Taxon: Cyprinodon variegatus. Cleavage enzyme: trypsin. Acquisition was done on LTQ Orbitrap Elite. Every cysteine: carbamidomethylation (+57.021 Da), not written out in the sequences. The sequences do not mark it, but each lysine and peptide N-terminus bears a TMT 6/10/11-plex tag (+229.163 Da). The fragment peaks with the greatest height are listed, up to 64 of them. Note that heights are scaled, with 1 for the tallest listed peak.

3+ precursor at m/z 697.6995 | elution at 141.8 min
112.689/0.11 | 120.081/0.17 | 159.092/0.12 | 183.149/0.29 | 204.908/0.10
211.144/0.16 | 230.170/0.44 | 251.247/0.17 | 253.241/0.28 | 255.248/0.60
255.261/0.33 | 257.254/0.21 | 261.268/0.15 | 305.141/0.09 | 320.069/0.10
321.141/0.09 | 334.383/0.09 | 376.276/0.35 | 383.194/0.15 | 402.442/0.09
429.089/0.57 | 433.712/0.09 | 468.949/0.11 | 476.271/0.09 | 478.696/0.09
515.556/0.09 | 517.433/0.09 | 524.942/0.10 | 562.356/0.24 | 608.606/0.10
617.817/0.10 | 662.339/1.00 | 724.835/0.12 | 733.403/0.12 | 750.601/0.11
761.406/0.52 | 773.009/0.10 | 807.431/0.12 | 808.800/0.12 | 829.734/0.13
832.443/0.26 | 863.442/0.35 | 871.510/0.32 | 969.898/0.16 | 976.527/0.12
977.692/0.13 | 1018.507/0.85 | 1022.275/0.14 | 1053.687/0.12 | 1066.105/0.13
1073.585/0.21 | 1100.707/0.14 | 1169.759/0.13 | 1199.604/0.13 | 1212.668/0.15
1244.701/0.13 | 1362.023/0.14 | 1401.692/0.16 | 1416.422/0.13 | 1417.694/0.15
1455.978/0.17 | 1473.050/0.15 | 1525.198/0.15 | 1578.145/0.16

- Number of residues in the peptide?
  15 residues in total.

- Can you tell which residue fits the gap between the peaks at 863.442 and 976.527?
  The residue matching the gap of 113.085 is leucine or isoleucine (L/I), residue mass 113.084.

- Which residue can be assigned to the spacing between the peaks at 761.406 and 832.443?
  Here the gap is 71.037, a match for alanine (A) with its residue mass of 71.037.

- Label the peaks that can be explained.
  b4 at 662.339 | b8 at 1018.507 | b5 at 761.406 | tag ion at 230.170 | y5 at 863.442 | y1 at 376.276 | b6 at 832.443 | y2 at 562.356 | y7 at 1073.585 | int. DPLG at 383.194 | imm. W at 159.092 | y6 at 976.527

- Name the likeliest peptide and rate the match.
    MATEVAADPLGDEWK (99%)